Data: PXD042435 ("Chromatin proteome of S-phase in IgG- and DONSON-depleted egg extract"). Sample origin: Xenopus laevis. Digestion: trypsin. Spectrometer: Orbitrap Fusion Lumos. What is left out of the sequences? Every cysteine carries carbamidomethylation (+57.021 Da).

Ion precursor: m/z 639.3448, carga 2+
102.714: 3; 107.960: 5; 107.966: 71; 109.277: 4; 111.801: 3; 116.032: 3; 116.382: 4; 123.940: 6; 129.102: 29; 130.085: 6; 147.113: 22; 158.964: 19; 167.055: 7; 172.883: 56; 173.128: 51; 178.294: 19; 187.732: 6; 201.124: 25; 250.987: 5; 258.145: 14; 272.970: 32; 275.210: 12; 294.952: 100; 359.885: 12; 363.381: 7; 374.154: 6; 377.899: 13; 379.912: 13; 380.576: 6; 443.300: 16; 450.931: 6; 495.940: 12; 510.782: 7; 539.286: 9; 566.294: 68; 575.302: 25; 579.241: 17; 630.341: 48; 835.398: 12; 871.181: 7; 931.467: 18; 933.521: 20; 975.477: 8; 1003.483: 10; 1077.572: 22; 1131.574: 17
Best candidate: SLGSPDQKPAKK, carrying a sodium ion in place of a proton (+21.982 Da) at an undetermined site
Assignment confidence: 0.90
Annotated peaks:
- b11++, 566.294
- a2, 173.128
- prec-H2O++, 630.341
- y1-H2O, 129.102
- b2, 201.124
- y10, 1077.572
- y1, 147.113
- y8, 933.521
- b6, 579.241
- b11, 1131.574
- y4, 443.300
- b3, 258.145
- y2, 275.210
- b8, 835.398
- b10, 1003.483
- y10++, 539.286
- y9++, 510.782
- y1-NH3, 130.085